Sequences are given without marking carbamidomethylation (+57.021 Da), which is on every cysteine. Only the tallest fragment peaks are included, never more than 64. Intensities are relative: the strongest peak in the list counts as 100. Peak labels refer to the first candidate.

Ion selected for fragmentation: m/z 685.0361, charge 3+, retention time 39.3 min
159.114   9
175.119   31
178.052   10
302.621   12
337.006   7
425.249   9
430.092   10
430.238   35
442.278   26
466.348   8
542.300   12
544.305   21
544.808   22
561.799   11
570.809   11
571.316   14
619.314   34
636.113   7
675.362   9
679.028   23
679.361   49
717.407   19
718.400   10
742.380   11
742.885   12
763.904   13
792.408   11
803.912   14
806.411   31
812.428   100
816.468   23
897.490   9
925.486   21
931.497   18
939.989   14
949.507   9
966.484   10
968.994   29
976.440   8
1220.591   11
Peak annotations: 175.119 is y1+ +R, 442.278 is y4+ +PLG, 717.407 is y6+ +FQ, 816.468 is y7+ +V, 931.497 is y8+ +D, 544.305 is y9++ +R, 763.904 is y13++, 812.428 is y14++ +P, 430.238 is b4+, 966.484 is b9+, 561.799 is b10++ +R, 619.314 is b11++ +D, 742.380 is b13++ +VF, 806.411 is b14++ +Q, 939.989 is b17++ +PLG, 425.249 is y4-NH3+, 803.912 is y14-NH3++, 925.486 is y16-NH3++, 968.994 is y17-NH3++, 1220.591 is b11-NH3+, 159.114 is a2+, 679.028 is precursor-H2O+++, 679.361 is precursor-NH3+++, 544.808 is y9++ 13C, 742.885 is b13++ 13C
Ranked matches: {"VSSRPPNVERDVFQPLGR": 0.99}
Modifications: none | Molecular formula: C89H145N29O27 | Monoisotopic mass: 2052.0865 Da | Mass error: +0.0 ppm | Intensity explained: 80% | Bonds covered: 9 of 17 | Protein match: Nephrocystin 3-like N-terminal domain-containing protein (ASPBRDRAFT_162737, A0A1L9U5M6) | Protein positions: 574-591 | Protein's organism: Aspergillus brasiliensis | Order taken from the database: V1-R4, P6-E9, P15-G17

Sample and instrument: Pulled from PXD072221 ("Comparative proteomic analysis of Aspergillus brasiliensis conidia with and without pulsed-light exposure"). The sample material stems from Aspergillus brasiliensis CBS 101740. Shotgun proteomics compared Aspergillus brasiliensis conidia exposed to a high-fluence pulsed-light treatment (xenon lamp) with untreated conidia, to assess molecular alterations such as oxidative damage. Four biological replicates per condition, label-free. Experimental condition: strain: CBS 101740; material: conidia; treatment: untreated control; dose: 0 J/cm2. The protein sample was treated with trypsin for digestion. What were the spectra measured on? Q Exactive HF.